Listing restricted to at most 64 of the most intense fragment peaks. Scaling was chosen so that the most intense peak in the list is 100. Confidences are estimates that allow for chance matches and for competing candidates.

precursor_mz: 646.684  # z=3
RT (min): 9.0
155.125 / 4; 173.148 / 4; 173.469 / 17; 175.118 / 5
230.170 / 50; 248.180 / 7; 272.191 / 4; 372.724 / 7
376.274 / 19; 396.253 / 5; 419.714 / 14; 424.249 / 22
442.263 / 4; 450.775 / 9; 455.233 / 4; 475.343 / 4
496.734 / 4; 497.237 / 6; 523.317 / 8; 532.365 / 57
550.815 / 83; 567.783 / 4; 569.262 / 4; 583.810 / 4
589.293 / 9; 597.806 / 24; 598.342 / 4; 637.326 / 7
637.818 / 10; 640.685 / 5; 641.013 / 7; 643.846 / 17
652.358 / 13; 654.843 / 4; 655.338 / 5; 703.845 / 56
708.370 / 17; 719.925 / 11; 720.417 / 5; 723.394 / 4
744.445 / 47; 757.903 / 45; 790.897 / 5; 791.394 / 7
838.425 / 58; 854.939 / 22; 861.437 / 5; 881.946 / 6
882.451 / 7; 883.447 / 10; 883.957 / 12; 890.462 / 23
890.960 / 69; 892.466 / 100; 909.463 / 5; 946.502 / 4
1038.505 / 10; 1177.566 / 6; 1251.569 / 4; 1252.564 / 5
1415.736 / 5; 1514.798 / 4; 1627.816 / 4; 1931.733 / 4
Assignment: (tmt)-H(cam)VEADAERPDGVK(tmt)
Est. probability: 90%
Close rivals: none found
Mods: a TMT 6/10/11-plex tag on the N-terminus, carbamidomethylation on H1 and a TMT 6/10/11-plex tag on K13 | Explained intensity: 63% | Backbone bonds with an ion: 11 of 12 | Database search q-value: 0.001 | Precursor neutral mass: 1937.030 Da | Order not fixed by the main ion series: P9-D10
Ions assigned: {"230.170": "tag ion", "372.724": "y5++", "376.274": "y1", "396.253": "a1", "419.714": "b5++", "424.249": "b1", "442.263": "y6-NH3++", "450.775": "y6++", "455.233": "b6++", "475.343": "y2", "523.317": "b2", "532.365": "y3", "550.815": "y8++", "589.293": "b8-NH3++", "597.806": "b8++", "637.326": "b9-H2O++", "637.818": "b9-NH3++", "640.685": "prec-H2O+++", "641.013": "prec-NH3+++", "643.846": "y10++", "652.358": "b3", "703.845": "b10++", "708.370": "y11++", "723.394": "b4", "744.445": "y5", "757.903": "y12++", "838.425": "b5", "909.463": "b6", "1038.505": "b7", "1177.566": "b8-NH3", "1415.736": "y11", "1514.798": "y12"}

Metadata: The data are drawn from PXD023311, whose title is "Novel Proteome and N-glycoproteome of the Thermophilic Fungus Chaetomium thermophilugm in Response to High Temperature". The specimen is from Thermochaetoides thermophila. Conditions of this sample: strain: CGMCC 3.17990; material: mycelium; medium: CCM medium; time: 3 days growth; temperature: 30, 50 and 55 °C mixed in one TMT set; fraction: 3. Proteins were subjected to digestion with trypsin. The measurements used Q Exactive Plus as the mass spectrometer and HCD for fragmentation.